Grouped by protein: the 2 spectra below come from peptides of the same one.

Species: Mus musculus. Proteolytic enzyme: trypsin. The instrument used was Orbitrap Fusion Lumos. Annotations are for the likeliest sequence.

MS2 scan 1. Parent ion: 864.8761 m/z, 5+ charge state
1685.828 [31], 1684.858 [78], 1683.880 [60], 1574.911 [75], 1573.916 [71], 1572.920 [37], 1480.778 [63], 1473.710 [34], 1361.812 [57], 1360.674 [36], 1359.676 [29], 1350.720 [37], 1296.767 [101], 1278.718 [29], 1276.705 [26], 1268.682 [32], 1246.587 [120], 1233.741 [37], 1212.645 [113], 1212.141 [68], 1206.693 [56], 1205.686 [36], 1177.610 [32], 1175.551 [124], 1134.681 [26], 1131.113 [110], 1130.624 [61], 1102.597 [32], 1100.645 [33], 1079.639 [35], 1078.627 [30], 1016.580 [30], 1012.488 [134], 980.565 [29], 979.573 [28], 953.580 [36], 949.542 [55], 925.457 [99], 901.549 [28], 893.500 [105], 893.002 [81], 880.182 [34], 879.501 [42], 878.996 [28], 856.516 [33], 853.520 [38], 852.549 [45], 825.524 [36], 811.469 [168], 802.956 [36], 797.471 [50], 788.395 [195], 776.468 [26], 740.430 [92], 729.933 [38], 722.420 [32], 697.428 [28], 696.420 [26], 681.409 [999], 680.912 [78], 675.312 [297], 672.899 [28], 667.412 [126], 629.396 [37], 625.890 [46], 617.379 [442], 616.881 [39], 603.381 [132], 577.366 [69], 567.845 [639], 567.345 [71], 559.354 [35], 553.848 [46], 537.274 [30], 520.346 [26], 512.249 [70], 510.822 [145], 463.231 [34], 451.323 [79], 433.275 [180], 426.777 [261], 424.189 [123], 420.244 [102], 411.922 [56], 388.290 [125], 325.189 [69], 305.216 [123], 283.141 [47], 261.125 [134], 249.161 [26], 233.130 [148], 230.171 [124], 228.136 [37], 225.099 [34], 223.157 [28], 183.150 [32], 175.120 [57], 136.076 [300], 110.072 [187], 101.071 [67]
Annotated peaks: y1 175.120, y4 512.249, y5 675.312, y6 788.395, y7 925.457, y7 2+ 463.231, y8 1012.488, y9 1175.551, y10 1246.587, y11 1359.676, y12 1473.710, y18 2+ 1212.141, y19 2+ 1268.682, b1 420.244, b2 852.549, b2 2+ 426.777, b4 2+ 510.822, b5 1134.681, b5 2+ 567.845, b6 1233.741, b6 2+ 617.379, b7 1361.812, b7 2+ 681.409, b8 2+ 729.933, b9 2+ 811.469, b10 2+ 893.002, b11 2+ 949.542, b7-NH3 2+ 672.899, b9-NH3 2+ 802.956, int. SH 225.099, int. VQ 228.136, int. PY-CO 233.130, int. PY 261.125, int. PAN 283.141, int. VQP 325.189, int. PYY 424.189, int. SK[TMTpro] 520.346, int. PYYL 537.274, int. GSK[TMTpro]-H2O 559.354, int. GSK[TMTpro] 577.366, int. YGSK[TMTpro] 740.430, imm. Q 101.071, imm. H 110.072, imm. Y 136.076, tag ion 305.216, b10 2+ isotope 893.500, y18 2+ isotope 1212.645, y11 isotope 1360.674
Proposed peptide: [TMTpro]-DK[TMTpro]PANVQPYYLYGSK[TMTpro]PLNIAYSHIYSSYR, 99%
Likely interfering peptide: [TMTpro]-QPVFGANFIK[TMTpro]/2 at m/z 865.02, with y1 451.323, b3 629.396, b4 776.468, y4 825.524, y6 953.580, y7 1100.645, b9 1278.718, y9 1296.767

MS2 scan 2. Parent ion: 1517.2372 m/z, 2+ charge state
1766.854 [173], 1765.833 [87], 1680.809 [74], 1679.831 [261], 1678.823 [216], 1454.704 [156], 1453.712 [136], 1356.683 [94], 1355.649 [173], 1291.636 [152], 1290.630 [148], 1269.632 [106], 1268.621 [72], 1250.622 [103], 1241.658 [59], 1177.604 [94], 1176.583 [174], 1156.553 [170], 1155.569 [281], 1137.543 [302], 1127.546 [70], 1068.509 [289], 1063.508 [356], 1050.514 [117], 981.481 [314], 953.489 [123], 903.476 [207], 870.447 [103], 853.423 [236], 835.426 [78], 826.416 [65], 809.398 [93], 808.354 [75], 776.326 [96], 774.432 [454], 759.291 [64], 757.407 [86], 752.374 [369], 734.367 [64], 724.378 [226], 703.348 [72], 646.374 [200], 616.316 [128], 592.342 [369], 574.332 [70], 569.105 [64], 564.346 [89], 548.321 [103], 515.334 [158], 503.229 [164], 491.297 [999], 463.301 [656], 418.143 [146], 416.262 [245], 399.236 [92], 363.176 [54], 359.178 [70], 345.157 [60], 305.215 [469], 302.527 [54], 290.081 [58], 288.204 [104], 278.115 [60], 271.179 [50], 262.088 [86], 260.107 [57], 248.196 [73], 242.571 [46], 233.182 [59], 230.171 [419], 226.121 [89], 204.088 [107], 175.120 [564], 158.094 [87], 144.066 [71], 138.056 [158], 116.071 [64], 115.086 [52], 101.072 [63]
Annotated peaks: y1 175.120, y2 288.204, y3 416.262, y4 515.334, y5 646.374, y6 774.432, y7 903.476, y8 1063.508, y9 1176.583, y10 1290.630, y11 1453.712, y13 1678.823, y14 1765.833, b1 491.297, b2 592.342, b3 752.374, b4 853.423, b5 981.481, b6 1068.509, b8 1268.621, b9 1355.649, y1-NH3 158.094, y2-NH3 271.179, y3-NH3 399.236, y6-NH3 757.407, b2-H2O 574.332, b3-H2O 734.367, b6-H2O 1050.514, b7-H2O 1137.543, b8-H2O 1250.622, a1 463.301, a2 564.346, a3 724.378, a5 953.489, int. PQ 226.121, int. QM 260.107, int. TC[Carbamidomethyl] 262.088, int. YN 278.115, int. C[Carbamidomethyl]E 290.081, int. QMV 359.178, int. C[Carbamidomethyl]EQ 418.143, int. PQYN 503.229, imm. Q 101.072, tag ion 305.215, b8 isotope 1269.632, y10 isotope 1291.636, y11 isotope 1454.704, y13 isotope 1679.831
Proposed peptide: [TMTpro]-WTC[Carbamidomethyl]TQSSISPQYNIC[Carbamidomethyl]EQMVQIR, 99%

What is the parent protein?
Cytoplasmic FMR1-interacting protein 2 (Cyfip2, Q5SQX6).

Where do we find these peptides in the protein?
WTCTQSSISPQYNICEQMVQIR (332-353), DKPANVQPYYLYGSKPLNIAYSHIYSSYR (877-905).

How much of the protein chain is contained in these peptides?
4% coverage, from 51 of 1253 residues.